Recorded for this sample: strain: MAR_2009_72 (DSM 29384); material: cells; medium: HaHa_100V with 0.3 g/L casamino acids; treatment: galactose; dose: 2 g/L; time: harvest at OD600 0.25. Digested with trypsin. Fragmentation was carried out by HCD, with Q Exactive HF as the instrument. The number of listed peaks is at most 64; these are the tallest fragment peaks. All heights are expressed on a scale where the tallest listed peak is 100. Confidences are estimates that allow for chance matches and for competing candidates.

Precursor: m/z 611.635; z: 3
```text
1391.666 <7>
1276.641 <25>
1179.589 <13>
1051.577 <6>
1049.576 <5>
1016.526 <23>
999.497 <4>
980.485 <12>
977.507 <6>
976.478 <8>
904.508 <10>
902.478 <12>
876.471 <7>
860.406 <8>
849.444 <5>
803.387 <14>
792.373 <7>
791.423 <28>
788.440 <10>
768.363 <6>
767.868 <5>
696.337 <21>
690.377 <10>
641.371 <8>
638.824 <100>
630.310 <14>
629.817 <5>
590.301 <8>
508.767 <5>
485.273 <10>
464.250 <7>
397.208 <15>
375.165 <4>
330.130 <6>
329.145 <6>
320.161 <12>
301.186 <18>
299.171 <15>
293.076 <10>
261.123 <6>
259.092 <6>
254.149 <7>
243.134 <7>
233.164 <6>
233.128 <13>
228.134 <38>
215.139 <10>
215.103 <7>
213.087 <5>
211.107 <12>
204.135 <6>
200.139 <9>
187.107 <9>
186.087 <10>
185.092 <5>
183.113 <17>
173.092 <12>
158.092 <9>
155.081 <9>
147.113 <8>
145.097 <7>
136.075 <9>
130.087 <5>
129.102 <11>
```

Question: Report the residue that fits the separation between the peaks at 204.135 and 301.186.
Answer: Delta = 97.051; match: proline (P) (residue mass 97.053).

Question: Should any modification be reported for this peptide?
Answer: Affirmative: methylation on E4.

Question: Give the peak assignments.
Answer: y1 +K 147.113, y2 +G 204.135, y3 +P 301.186, y5 +PS 485.273, y6 +R 641.371, y7 +F 788.440, y8 +N 902.478, y9 +N 1016.526, y9++ 508.767, y10 +Y 1179.589, y10++ 590.301, y11 +P 1276.641, y11++ 638.824, y12 +D 1391.666, y12++ 696.337, y13++ +E[+14.0157] 767.868, y14++ +A 803.387, y15++ +N 860.406, b2 +IN 228.134, b3 +A 299.171, y1-H2O 129.102, y1-NH3 130.087, y2-NH3 187.107, y9-NH3 999.497, y11-H2O++ 629.817, y11-NH3++ 630.310, b2-NH3 211.107, a2 200.139, internal PG 155.081, internal NA-CO 158.092, internal PS 185.092, internal NA 186.087, internal DP 213.087, internal AE[+14.0157] 215.103, internal PY-CO 233.128, internal E[+14.0157]D 259.092, internal PY 261.123, internal NAE[+14.0157] 329.145, internal AE[+14.0157]D 330.130, internal PYN 375.165, internal PYNNFR 792.373, imm. Y 136.075, y13++ isotope 768.363

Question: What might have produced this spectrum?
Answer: INAE[+14.0157]DPYNNFRPSPGK [probable, 90%]

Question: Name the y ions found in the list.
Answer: y1, y2, y3, y5, y6, y7, y8, y9, y10, y11, y12, y13, y14 and y15.

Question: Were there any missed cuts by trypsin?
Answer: None.

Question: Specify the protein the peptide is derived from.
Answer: Biotin carboxylase (SAMN05192540_1047, A0A1H4KRU4, Maribacter dokdonensis), residues 337 to 352 (not unique: other genes encoding it, 1).